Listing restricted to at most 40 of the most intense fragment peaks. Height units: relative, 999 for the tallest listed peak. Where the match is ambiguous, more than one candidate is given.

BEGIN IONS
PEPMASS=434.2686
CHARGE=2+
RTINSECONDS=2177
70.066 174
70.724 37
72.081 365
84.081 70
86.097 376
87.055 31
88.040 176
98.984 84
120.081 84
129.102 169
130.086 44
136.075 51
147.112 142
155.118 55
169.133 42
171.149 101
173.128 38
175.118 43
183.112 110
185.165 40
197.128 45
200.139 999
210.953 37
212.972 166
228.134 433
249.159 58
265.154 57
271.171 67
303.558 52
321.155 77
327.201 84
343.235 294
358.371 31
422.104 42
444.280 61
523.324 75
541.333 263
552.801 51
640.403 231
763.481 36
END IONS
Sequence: NIVPTPVK (99%)
Chemical formula: C40H70N10O11 | Theoretical neutral mass: 866.5226 Da | Precursor mass error: +0.1 ppm | Intensity explained: 74% | Cleavages seen: 5 of 7 | Organism: Bos taurus | Precursor neutral mass: 866.523 Da | Order not shown by the fragments: N1-I2, P6-V7
Ion assignments: 200.139 a2, 228.134 b2, 86.097 imm(L/I), 72.081 imm(V), 343.235 y3, 541.333 y5, 640.403 y6, 70.066 imm(P), 129.102 y1-H2O, 147.112 y1, 327.201 b3, 523.324 y5-H2O, 84.081 imm(K-NH3), 271.171 y5++, 444.280 y4, 197.128 internal VP, 130.086 y1-NH3, 169.133 internal VP-CO, 87.055 a1

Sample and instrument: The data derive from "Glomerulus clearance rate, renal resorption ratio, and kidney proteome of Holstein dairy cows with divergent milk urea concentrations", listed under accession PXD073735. The sample derives from Bos taurus. Conditions of this sample: strain: German Holstein; material: kidney cortex and medulla; medium: total mixed ration, 15% crude protein. Protein cleavage by trypsin. For these measurements the instrument was Q Exactive HF.